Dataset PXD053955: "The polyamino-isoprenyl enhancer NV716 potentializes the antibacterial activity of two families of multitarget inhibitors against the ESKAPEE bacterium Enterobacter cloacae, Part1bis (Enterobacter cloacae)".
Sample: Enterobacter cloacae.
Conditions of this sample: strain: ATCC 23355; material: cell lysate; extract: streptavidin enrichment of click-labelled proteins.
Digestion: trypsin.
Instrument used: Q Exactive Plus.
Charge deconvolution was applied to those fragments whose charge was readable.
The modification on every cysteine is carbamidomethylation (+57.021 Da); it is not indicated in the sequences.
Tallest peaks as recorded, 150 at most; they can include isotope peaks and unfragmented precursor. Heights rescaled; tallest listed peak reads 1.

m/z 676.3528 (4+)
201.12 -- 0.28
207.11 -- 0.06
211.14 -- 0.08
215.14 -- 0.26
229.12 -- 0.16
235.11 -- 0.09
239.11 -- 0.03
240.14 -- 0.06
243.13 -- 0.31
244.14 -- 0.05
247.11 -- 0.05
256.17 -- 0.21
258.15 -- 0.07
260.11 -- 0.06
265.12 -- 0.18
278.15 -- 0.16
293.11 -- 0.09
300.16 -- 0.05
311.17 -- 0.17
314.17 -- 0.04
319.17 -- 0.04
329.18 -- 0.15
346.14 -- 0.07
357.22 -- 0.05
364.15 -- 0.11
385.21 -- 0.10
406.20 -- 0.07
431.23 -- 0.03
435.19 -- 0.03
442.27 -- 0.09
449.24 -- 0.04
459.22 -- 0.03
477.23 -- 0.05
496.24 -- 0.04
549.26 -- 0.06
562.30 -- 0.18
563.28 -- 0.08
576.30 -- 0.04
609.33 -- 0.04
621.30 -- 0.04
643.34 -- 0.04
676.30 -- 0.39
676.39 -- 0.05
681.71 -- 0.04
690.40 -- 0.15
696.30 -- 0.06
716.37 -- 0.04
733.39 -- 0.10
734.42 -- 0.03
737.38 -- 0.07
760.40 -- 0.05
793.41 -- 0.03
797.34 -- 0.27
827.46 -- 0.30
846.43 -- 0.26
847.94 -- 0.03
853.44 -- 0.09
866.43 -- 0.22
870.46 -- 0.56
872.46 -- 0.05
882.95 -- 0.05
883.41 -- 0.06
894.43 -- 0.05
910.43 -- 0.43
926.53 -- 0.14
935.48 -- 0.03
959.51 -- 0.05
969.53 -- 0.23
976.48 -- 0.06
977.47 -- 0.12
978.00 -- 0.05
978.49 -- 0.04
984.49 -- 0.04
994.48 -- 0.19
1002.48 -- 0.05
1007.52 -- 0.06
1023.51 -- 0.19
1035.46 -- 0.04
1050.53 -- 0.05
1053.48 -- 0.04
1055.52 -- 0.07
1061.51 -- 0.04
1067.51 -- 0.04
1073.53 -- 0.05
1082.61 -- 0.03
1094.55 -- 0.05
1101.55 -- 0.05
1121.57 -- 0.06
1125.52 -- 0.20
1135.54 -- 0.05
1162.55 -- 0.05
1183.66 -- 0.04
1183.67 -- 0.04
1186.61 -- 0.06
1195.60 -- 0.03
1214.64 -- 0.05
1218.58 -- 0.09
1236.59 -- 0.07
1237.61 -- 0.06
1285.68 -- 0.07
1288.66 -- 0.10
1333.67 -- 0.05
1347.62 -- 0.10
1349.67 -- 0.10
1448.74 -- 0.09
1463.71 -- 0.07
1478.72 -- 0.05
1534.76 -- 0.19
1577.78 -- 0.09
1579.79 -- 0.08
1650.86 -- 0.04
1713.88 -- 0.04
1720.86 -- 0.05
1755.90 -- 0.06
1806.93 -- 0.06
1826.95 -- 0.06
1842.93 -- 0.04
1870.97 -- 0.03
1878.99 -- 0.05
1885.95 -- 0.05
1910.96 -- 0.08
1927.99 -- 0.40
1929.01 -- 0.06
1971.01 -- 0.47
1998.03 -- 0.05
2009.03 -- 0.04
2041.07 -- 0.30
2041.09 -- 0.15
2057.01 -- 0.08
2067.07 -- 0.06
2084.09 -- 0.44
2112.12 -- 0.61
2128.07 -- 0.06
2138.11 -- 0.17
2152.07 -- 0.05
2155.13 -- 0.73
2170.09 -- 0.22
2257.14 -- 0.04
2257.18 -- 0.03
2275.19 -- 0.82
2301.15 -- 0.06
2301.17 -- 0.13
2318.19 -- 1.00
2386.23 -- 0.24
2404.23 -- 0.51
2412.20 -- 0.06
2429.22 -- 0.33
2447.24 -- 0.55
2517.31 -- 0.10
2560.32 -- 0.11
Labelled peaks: no ion series assigned
Plausible peptides: unknown
Precursor neutral mass: 2701.382 Da